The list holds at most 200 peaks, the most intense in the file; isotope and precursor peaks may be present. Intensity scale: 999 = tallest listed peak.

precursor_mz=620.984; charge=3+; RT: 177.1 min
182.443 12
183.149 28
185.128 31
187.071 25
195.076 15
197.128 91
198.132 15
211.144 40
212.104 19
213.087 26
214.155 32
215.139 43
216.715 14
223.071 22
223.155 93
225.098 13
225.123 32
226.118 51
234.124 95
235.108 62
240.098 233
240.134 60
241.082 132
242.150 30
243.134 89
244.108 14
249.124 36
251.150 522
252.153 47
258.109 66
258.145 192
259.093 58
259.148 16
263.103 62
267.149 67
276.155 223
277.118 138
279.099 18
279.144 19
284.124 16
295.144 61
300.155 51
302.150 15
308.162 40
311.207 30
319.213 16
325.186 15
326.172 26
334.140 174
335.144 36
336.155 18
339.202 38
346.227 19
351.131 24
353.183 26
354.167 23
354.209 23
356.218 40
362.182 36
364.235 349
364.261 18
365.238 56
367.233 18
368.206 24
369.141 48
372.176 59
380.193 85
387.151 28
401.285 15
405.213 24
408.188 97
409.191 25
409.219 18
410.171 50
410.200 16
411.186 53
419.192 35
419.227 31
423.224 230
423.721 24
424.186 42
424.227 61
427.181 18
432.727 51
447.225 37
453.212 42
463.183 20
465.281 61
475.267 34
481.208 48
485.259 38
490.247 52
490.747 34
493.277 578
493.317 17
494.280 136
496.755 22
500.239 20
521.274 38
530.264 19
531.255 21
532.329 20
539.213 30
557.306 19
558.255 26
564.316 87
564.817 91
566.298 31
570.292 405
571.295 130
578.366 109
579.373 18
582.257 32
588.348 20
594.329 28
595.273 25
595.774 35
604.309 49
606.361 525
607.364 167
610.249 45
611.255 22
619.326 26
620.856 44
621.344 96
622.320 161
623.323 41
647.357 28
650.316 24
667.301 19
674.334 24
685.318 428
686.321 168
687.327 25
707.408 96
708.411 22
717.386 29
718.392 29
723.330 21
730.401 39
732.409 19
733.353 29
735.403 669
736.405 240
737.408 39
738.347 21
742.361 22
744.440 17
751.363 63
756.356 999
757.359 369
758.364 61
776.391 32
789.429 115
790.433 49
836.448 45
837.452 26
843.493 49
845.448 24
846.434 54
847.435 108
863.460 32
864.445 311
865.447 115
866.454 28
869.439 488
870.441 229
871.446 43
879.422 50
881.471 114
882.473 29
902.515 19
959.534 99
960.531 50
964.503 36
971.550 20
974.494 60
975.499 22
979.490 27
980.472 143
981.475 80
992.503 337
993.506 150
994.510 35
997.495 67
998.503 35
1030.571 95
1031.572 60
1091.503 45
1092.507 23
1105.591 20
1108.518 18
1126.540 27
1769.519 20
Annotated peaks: 185.128: internal-LA | 187.071: internal-AD | 214.155: internal-QL-CO | 215.139: internal-IE-CO | 223.155: a2+ | 225.123: internal-IE-H2O | 235.108: internal-DF-CO | 240.098: internal-EQ-H2O | 241.082: internal-EE-H2O | 242.150: internal-QL | 243.134: internal-IE | 249.124: internal-FE-CO | 251.150: b2+ | 252.153: b2+ isotope | 258.109: internal-EQ | 258.145: y2-H2O+ | 259.093: internal-EE | 259.148: y2-H2O+ isotope | 263.103: internal-DF | 267.149: internal-FF-CO | 276.155: y2+ | 277.118: internal-FE | 295.144: internal-FF | 300.155: internal-LAD | 334.140: internal-ADF | 335.144: internal-ADF isotope | 346.227: b3-H2O+ | 354.167: internal-ELE-H2O | 356.218: internal-IEL | 362.182: internal-HIE-H2O | 364.235: b3+ | 365.238: b3+ isotope | 368.206: b6++ | 369.141: internal-EEQ-H2O | 372.176: internal-ELE | 380.193: internal-HIE | 387.151: internal-EEQ | 405.213: y3-H2O+ | 410.171: internal-DFF | 423.224: y3+ | 424.186: internal-FFE | 424.227: y3+ isotope | 432.727: b7++ | 447.225: internal-LADF | 465.281: a4+ | 475.267: b4-H2O+ | 481.208: internal-ADFF | 485.259: internal-IELE | 490.247: y8-H2O++ | 490.747: y8-H2O++ isotope | 493.277: b4+ | 494.280: b4+ isotope | 496.755: b8++ | 500.239: internal-LEEQ | 539.213: internal-DFFE | 570.292: y4+ | 571.295: y4+ isotope | 578.366: a5+ | 579.373: a5+ isotope | 588.348: b5-H2O+ | 606.361: b5+ | 607.364: b5+ isotope | 685.318: y5+ | 686.321: y5+ isotope | 687.327: y5+ 2nd isotope | 707.408: a6+ | 708.411: a6+ isotope | 717.386: b6-H2O+ | 735.403: b6+ | 736.405: b6+ isotope | 737.408: b6+ 2nd isotope | 738.347: y6-H2O+ | 756.356: y6+ | 757.359: y6+ isotope | 758.364: y6+ 2nd isotope | 836.448: a7+ | 837.452: a7+ isotope | 846.434: b7-H2O+ | 864.445: b7+ | 865.447: b7+ isotope | 866.454: b7+ 2nd isotope | 869.439: y7+ | 870.441: y7+ isotope | 871.446: y7+ 2nd isotope | 964.503: a8+ | 974.494: b8-H2O+ | 975.499: b8-H2O+ isotope | 979.490: y8-H2O+ | 980.472: y8-NH3+ | 981.475: y8-NH3+ isotope | 992.503: b8+ | 993.506: b8+ isotope | 994.510: b8+ 2nd isotope | 997.495: y8+ | 998.503: y8+ isotope | 1105.591: b9+ | 1126.540: y9+
Likeliest peptide: LHIELEEQLADFFEK
Conf.: 0.99
Alternative assignments: n/a
Mods: none
Elemental formula: C86H129N19O27
Share of listed intensity explained: 76%
Backbone bonds with an ion: 12 of 14
Organism: Chlorobaculum tepidum
Observed mass: 1859.930 Da
Order not fixed by the main ion series: L1-H2, E14-K15

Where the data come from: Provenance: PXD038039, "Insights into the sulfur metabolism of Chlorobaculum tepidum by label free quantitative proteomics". The sample under study is from Chlorobaculum tepidum TLS. Sample conditions: material: whole cell lysate; time: 20 hours post incubation. The digesting enzyme was trypsin. Which fragmentation method? HCD.